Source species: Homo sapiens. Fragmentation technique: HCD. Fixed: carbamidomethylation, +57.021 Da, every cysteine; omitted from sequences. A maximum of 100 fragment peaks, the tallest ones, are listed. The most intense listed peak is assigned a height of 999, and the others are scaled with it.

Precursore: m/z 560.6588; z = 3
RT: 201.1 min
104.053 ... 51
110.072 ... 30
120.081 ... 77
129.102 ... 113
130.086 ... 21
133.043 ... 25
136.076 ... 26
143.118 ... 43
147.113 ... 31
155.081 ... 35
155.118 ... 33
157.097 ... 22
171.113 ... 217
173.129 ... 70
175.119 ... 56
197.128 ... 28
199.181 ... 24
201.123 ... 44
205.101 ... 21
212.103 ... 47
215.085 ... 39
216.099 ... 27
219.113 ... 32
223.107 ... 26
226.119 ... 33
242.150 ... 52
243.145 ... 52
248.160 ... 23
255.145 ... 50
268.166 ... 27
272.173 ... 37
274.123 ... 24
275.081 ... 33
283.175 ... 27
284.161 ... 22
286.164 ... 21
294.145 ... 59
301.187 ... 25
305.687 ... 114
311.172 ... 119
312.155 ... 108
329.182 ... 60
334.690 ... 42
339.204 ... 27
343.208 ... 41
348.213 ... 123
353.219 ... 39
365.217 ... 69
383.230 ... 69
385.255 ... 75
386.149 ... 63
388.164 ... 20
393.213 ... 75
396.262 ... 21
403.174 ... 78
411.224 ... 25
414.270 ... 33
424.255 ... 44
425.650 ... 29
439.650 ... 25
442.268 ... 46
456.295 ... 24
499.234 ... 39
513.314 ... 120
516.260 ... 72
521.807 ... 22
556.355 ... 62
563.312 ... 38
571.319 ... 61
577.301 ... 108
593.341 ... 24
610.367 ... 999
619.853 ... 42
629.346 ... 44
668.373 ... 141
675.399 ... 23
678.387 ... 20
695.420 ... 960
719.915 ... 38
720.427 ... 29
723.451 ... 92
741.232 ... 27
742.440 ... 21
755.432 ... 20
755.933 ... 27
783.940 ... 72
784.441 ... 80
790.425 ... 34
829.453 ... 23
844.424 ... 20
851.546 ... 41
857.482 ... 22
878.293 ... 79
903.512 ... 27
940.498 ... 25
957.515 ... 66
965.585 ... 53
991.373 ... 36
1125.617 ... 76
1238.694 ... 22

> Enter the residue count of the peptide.
16 residues long.

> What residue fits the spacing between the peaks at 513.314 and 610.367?
The match is proline (P): gap 97.053, residue mass 97.053.

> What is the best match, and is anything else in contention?
1. LGASIICNKIPGLAPR, 0.99

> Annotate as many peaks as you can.
175.119 (y1) | 272.173 (y2) | 343.208 (y3) | 456.295 (y4) | 513.314 (y5) | 610.367 (y6) | 305.687 (y6(2+)) | 723.451 (y7) | 851.546 (y8) | 965.585 (y9) | 1125.617 (y10) | 563.312 (y10(2+)) | 1238.694 (y11) | 619.853 (y11(2+)) | 719.915 (y13(2+)) | 755.432 (y14(2+)) | 783.940 (y15(2+)) | 171.113 (b2) | 242.150 (b3) | 329.182 (b4) | 442.268 (b5) | 957.515 (b9) | 255.145 (y2-NH3) | 593.341 (y6-NH3) | 311.172 (b4-H2O) | 424.255 (b5-H2O) | 940.498 (b9-NH3) | 143.118 (a2) | 301.187 (a4) | 414.270 (a5) | 216.099 (int(GAS)) | 268.166 (int(IPG)) | 339.204 (int(PGLA)) | 388.164 (int(ICN)) | 396.262 (int(KIPG)) | 403.174 (int(CNK)) | 516.260 (int(ICNK)) | 133.043 (imm C(cam)) | 755.933 (y14(2+) 13C) | 784.441 (y15(2+) 13C)

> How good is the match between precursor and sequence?
The error is -0.4 ppm, given a calculated m/z of 560.6590.

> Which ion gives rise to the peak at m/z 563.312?
Assignment for m/z 563.312: y10(2+), i.e. the last 10 residues (CNKIPGLAPR), charge 2+.

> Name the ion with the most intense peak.
The annotation at m/z 610.367 is y6, which stands for the last 6 residues (PGLAPR), charge 1+.

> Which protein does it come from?
Protein Wnt-7a (WNT7A, O00755), residues 32 to 47.